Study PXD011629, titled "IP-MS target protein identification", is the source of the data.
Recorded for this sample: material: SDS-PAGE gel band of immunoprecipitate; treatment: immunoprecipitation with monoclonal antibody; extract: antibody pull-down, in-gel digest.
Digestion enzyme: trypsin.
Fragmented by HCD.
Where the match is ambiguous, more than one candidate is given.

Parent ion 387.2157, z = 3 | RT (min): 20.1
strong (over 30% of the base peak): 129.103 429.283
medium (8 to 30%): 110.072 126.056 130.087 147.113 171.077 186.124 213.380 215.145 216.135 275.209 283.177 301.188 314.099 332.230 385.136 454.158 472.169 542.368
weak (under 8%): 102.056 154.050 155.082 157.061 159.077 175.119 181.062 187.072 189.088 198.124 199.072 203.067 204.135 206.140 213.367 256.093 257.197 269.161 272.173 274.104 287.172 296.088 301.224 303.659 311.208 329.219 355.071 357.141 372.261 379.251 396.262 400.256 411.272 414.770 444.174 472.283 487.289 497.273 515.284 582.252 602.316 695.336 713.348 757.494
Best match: ESDASKIPGKK, 0.99
Modified residues: none
Chemical formula: C49H86N14O18
Calculated monoisotopic mass: 1158.6245 Da
Precursor mass error: +0.7 ppm
Explained intensity: 64%
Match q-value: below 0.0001
Organism: Homo sapiens
Precursor neutral mass: 1158.625 Da
Order taken from the database: E1-S2, S5-K6
Fragment assignments: 102.056 (a1) | 129.103 (y1-H2O) | 130.087 (y1-NH3) | 147.113 (y1) | 189.088 (a2) | 199.072 (b2-H2O) | 215.145 (y4++) | 256.093 (int. SDA-H2O) | 257.197 (y2-H2O) | 269.161 (int. ASK-H2O) | 274.104 (int. SDA) | 275.209 (y2) | 283.177 (int. PGK) | 287.172 (int. ASK) | 311.208 (int. SKI-H2O) | 314.099 (b3-H2O) | 329.219 (int. SKI) | 332.230 (y3) | 379.251 (y7++) | 385.136 (b4-H2O) | 396.262 (int. KIPG) | 400.256 (int. ASKI) | 411.272 (y4-H2O) | 414.770 (y8++) | 429.283 (y4) | 472.169 (b5-H2O) | 472.283 (y9++) | 542.368 (y5) | 713.348 (b7-H2O) | 757.494 (y7)